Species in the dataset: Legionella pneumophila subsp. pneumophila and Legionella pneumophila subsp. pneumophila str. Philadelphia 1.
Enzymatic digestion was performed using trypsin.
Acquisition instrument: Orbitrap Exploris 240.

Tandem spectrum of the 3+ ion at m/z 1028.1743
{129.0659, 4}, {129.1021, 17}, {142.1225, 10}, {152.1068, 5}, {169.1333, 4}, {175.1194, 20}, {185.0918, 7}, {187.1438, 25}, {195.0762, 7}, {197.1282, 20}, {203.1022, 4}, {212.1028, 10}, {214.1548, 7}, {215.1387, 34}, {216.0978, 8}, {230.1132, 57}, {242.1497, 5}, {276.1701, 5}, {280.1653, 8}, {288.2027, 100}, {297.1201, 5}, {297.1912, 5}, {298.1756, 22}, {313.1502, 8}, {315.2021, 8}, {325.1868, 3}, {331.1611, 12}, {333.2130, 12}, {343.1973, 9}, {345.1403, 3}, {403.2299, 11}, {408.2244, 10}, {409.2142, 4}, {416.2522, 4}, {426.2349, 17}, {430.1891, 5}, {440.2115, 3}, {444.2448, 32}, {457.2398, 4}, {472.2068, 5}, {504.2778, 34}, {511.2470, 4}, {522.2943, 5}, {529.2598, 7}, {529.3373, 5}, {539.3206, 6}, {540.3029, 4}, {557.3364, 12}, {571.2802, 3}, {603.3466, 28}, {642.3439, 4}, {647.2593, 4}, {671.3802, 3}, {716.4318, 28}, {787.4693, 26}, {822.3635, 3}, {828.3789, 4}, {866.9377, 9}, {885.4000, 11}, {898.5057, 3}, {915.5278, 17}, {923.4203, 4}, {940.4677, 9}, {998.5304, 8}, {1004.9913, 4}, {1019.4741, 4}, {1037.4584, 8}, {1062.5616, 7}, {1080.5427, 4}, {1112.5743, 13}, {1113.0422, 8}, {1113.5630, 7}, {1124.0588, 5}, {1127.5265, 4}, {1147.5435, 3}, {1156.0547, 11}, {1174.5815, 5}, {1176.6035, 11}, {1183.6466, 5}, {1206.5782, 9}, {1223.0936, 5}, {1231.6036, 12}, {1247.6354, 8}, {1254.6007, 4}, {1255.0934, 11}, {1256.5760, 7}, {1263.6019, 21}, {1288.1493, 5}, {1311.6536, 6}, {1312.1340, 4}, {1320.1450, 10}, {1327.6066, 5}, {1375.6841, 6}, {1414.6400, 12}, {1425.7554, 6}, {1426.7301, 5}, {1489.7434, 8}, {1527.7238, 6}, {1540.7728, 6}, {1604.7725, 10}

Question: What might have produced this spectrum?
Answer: LTTQINTSSQEFKN[+0.9840]NQANM[+15.9949]QALVTDLR (high); LTTQINTSSQEFKNN[+0.9840]QANM[+15.9949]QALVTDLR (very low)

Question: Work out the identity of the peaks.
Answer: y1 175.12 | internal TT-H2O 185.09 | a2 187.14 | b2-H2O 197.13 | internal TT 203.10 | internal TQ-H2O 212.10 | internal QI-CO 214.15 | b2 215.14 | internal NT 216.10 | internal TQ 230.11 | internal QI 242.15 | internal FK 276.17 | y2 288.20 | b3-H2O 298.18 | internal TTQ-H2O 313.15 | internal TQI-H2O 325.19 | internal TTQ 331.16 | internal TQI 343.20 | internal SQE 345.14 | y3 403.23 | a4 416.25 | b4-H2O 426.23 | b4 444.24 | internal TQIN 457.24 | y4 504.28 | b5-H2O 539.32 | b5-NH3 540.30 | y5 603.35 | b6 671.38 | y6 716.43 | y7 787.47 | y15²⁺ 866.94 | y8-NH3 898.51 | y8 915.53 | y16²⁺ 940.47 | y17²⁺ 1004.99 | y9 1062.56 | y20-CH4SO²⁺ 1124.06 | y20-NH3²⁺ 1147.54 | y20²⁺ 1156.05 | y21-CH4SO²⁺ 1174.58 | y10 1176.60 | y11-CH4SO 1183.65 | y21²⁺ 1206.58 | y22-CH4SO²⁺ 1231.60 | y11 1247.64 | y22-H2O²⁺ 1254.60 | y22-NH3²⁺ 1255.09 | y22²⁺ 1263.60 | y23-CH4SO²⁺ 1288.15 | y23²⁺ 1320.15 | y13 1489.74 | y14-CH4SO 1540.77 | y14 1604.77